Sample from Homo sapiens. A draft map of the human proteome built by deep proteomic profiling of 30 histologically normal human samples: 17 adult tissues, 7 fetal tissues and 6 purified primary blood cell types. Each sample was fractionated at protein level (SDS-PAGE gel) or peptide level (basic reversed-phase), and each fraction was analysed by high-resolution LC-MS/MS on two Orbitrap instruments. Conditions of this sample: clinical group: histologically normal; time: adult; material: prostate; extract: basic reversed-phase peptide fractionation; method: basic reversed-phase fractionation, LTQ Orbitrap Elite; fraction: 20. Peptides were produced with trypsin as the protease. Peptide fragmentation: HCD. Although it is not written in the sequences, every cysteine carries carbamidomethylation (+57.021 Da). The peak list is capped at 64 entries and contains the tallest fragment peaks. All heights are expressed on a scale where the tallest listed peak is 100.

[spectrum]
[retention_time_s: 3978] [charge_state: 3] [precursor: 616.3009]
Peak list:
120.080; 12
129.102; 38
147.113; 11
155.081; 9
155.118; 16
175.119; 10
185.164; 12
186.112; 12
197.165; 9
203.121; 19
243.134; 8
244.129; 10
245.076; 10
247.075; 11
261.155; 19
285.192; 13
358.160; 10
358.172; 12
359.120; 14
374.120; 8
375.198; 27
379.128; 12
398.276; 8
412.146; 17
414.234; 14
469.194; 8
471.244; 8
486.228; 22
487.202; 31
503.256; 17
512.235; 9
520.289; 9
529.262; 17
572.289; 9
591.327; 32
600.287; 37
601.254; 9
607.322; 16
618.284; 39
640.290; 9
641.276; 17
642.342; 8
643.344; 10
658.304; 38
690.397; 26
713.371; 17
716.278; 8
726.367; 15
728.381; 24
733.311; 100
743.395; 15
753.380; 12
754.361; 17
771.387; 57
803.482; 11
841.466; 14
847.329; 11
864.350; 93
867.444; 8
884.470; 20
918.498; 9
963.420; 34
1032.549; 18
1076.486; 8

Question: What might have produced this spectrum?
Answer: [Carbamyl]-KLEDEILVMDDQNNK (99%)

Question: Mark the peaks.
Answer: 147.11 (y1), 261.16 (y2), 375.20 (y3), 503.26 (y4), 618.28 (y5), 733.31 (y6), 864.35 (y7), 963.42 (y8), 285.19 (b2), 414.23 (b3), 529.26 (b4), 658.30 (b5), 771.39 (b6), 884.47 (b7), 129.10 (y1-H2O), 244.13 (y2-NH3), 358.17 (y3-NH3), 486.23 (y4-NH3), 601.25 (y5-NH3), 716.28 (y6-NH3), 847.33 (y7-NH3), 512.24 (b4-NH3), 640.29 (b5-H2O), 641.28 (b5-NH3), 753.38 (b6-H2O), 754.36 (b6-NH3), 867.44 (b7-NH3), 743.40 (a6), 243.13 (int(LE)), 245.08 (int(ED)), 247.08 (int(MD)), 358.16 (int(LED)), 359.12 (int(DDQ)), 374.12 (int(EDE)), 471.24 (int(DEIL)), 487.20 (int(LEDE))

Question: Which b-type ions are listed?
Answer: b2, b3, b4, b5, b6 and b7.

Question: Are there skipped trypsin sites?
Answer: No cut occurred after K1, so the count is 1.